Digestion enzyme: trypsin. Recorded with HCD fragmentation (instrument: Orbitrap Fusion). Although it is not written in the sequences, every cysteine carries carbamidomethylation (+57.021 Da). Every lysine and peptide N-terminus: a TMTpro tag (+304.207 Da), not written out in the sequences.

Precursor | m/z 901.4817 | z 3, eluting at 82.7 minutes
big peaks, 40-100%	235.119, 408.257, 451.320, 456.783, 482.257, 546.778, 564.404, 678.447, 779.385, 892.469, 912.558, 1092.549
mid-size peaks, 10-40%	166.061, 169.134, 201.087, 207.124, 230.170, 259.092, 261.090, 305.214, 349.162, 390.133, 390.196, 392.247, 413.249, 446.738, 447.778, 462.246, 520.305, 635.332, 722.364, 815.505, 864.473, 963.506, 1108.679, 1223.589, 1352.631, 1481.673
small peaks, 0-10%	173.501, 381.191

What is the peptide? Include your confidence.
SQDSGIAEMEELPVPHNIK
Chance of being right: 99%

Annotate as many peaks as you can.
201.087 AE internal, 207.124 PH-CO internal, 235.119 PH internal, 259.092 EE internal, 261.090 EM internal, 305.214 intact tag, 349.162 PHN internal, 390.133 EME internal, 392.247 b1, 408.257 y4++, 451.320 y1, 456.783 y5++, 462.246 PHNI internal, 520.305 b2, 564.404 y2, 635.332 b3, 678.447 y3, 722.364 b4, 779.385 b5, 815.505 y4, 864.473 a6, 892.469 b6, 912.558 y5, 963.506 b7, 1092.549 b8, 1108.679 y7, 1223.589 b9, 1352.631 b10, 1481.673 b11

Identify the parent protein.
Phytanoyl-CoA hydroxylase-interacting protein-like (Phyhipl, Q6AYN4), residues 38 to 56; the same sequence is also encoded elsewhere (other genes: 1).